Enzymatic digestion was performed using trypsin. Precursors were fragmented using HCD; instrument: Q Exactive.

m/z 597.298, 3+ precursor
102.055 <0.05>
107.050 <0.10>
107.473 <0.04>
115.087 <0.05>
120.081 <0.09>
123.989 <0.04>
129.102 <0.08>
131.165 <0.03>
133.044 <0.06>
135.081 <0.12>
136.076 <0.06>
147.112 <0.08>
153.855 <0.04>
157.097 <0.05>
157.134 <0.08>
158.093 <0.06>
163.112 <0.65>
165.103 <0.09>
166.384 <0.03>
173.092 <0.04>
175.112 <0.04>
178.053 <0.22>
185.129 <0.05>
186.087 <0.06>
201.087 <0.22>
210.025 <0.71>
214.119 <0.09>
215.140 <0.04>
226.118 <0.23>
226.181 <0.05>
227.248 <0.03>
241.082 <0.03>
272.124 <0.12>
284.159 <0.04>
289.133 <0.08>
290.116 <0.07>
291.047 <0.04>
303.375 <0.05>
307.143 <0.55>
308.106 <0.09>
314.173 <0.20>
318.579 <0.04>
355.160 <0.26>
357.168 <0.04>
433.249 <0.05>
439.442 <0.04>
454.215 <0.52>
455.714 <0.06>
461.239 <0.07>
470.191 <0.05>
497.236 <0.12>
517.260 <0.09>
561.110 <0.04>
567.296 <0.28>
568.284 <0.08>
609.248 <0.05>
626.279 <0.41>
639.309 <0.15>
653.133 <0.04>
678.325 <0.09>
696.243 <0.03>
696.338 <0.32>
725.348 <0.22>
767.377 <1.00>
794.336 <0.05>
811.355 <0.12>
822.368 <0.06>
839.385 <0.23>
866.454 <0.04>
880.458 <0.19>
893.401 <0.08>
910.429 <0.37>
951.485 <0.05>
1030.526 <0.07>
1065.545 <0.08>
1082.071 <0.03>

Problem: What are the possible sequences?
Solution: VGDPQEVNAIAELFC(cam)K - confident

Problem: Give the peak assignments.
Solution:
ion	m/z
immonium E	102.055
immonium F	120.081
a2	129.102
immonium C(cam)	133.044
y1	147.112
b2	157.097
AI-CO internal	157.134
NA-CO internal	158.093
AE-CO internal	173.092
AI internal	185.129
NA internal	186.087
AE internal	201.087
VN internal	214.119
PQ internal	226.118
b3	272.124
y2-H2O	289.133
y2-NH3	290.116
y2	307.143
FC(cam) internal	308.106
IAE internal	314.173
PQE internal	355.160
y3	454.215
AELF internal	461.239
DPQE internal	470.191
b5	497.236
y4	567.296
b6-NH3	609.248
b6	626.279
PQEVNA internal	639.309
y5-H2O	678.325
y5	696.338
b7	725.348
y6	767.377
b8-NH3	822.368
b8	839.385
y7	880.458
b9-NH3	893.401
b9	910.429
y9	1065.545

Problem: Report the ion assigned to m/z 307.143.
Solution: Identity of m/z 307.143: y2 - the last 2 residues (CK), charge 1+.